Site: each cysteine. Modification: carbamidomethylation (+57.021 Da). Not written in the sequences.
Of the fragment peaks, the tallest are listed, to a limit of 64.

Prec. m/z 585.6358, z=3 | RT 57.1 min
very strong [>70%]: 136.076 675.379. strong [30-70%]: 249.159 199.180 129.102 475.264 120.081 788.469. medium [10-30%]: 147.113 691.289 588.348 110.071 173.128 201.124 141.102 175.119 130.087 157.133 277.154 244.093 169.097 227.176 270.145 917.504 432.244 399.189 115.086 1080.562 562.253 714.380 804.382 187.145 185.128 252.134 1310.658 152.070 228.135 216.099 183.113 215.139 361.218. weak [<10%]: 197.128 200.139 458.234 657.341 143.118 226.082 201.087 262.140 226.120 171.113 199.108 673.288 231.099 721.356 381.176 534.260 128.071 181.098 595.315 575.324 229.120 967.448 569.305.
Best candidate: LYPATEYEISLNSVR [near certain, 99%]
Modified residues: none
Elemental formula: C79H123N19O26
Calculated mass: 1753.8887 Da
Intensity explained: 46%
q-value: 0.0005
Precursor neutral mass: 1753.886 Da
Order not shown by the fragments: L1-Y2, P3-A4, T5-E6, S13-V14
Assignments: {"Imm-Y": 136.076, "y1": 175.119, "a2": 249.159, "int(PAT-H2O)": 252.134, "int(PAT)": 270.145, "b2": 277.154, "y3": 361.218, "int(PATE)": 399.189, "y4-NH3": 458.234, "y4": 475.264, "int(PATEY)": 562.253, "y5": 588.348, "y6": 675.379, "int(PATEYE)": 691.289, "y7": 788.469, "y8": 917.504, "b8": 967.448, "y9": 1080.562, "y11": 1310.658}

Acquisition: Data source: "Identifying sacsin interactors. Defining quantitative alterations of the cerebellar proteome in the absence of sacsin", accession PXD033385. Species listed for the study: Homo sapiens and Mus musculus. The sample was digested using trypsin. Fragmentation method: HCD.